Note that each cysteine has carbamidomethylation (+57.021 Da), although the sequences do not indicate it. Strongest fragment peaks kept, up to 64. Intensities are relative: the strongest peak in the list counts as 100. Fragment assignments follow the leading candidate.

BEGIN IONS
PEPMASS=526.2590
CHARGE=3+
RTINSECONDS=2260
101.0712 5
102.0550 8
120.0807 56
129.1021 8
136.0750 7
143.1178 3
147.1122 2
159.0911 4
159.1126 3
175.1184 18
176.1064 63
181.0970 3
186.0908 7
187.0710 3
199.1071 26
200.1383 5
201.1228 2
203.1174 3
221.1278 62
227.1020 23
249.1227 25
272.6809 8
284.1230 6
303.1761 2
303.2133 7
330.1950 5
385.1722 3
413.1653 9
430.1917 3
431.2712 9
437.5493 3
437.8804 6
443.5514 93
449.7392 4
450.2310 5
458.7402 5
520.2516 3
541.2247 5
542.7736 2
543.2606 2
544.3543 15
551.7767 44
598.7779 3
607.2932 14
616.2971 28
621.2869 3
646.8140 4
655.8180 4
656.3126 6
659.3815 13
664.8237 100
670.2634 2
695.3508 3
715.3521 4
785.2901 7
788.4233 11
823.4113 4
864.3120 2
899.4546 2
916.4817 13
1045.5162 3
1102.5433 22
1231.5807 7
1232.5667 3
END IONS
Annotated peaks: [(175.12, "y(1) +R"), (303.21, "y(2) +K"), (431.27, "y(3) +Q"), (544.35, "y(4) +L"), (272.68, "y(4)++"), (659.38, "y(5) +D"), (330.20, "y(5)++"), (788.42, "y(6) +E"), (916.48, "y(7) +Q"), (458.74, "y(7)++"), (1045.52, "y(8) +E"), (1102.54, "y(9) +G"), (551.78, "y(9)++"), (1231.58, "y(10) +E"), (616.30, "y(10)++"), (664.82, "y(11)++ +P"), (443.55, "y(11)+++"), (715.35, "y(12)++ +T"), (249.12, "b(2) +FT"), (899.45, "y(7)-NH3"), (449.74, "y(7)-H2O++"), (450.23, "y(7)-NH3++"), (542.77, "y(9)-H2O++"), (543.26, "y(9)-NH3++"), (607.29, "y(10)-H2O++"), (655.82, "y(11)-H2O++"), (656.31, "y(11)-NH3++"), (221.13, "a(2)"), (520.25, "precursor-H2O+++"), (181.10, "internal TP-H2O"), (187.07, "internal EG"), (199.11, "internal TP"), (227.10, "internal PE"), (284.12, "internal PEG"), (385.17, "internal TPEG"), (413.17, "internal PEGE"), (541.22, "internal PEGEQ"), (670.26, "internal PEGEQE"), (101.07, "imm(Q)"), (102.06, "imm(E)"), (120.08, "imm(F)")]
Top candidate: FTPEGEQEDLQKR (0.99)
Bond coverage: 12 of 12; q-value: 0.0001; Precursor neutral mass: 1575.755 Da; Order not shown by the fragments: none

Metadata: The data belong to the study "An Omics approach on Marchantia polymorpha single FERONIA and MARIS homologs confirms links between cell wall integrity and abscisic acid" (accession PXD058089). Source species: Marchantia polymorpha. The sample: run type: fraction series; material: thallus with rhizoids; pooled conditions: Tak-1, Tak-2, Mpfer-1, Mpmri-1; extract: strong cation exchange fractionation; fraction: SCX fraction 7. The protease here was trypsin. Precursors were fragmented using HCD; instrument: Q Exactive Plus.